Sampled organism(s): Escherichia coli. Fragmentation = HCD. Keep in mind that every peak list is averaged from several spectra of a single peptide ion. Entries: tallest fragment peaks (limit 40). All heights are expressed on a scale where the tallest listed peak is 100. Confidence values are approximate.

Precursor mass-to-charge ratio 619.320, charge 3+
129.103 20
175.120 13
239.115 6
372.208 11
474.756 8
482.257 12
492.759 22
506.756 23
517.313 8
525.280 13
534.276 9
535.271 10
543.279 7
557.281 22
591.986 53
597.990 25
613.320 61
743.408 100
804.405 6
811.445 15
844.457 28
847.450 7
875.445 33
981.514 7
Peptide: IRTQM(ox)SAAHTPEQITR [90%]
Modified residues: oxidation on M5
Molecular formula: C76H130N26O26S
Intensity explained: 70%
Cleavages seen: 6 of 15
Annotated peaks:
129.103 20 n/a
175.120 13 y1
239.115 6 internal HT
372.208 11 y6++
474.756 8 n/a
482.257 12 n/a
492.759 22 n/a
506.756 23 b9++
517.313 8 y4
525.280 13 n/a
534.276 9 n/a
535.271 10 n/a
543.279 7 n/a
557.281 22 b10++
591.986 53 n/a
597.990 25 precursor-CH4SO+++
613.320 61 precursor-H2O+++
743.408 100 y6
804.405 6 b7
811.445 15 b8-CH4SO
844.457 28 y7
847.450 7 a8
875.445 33 b8
981.514 7 y8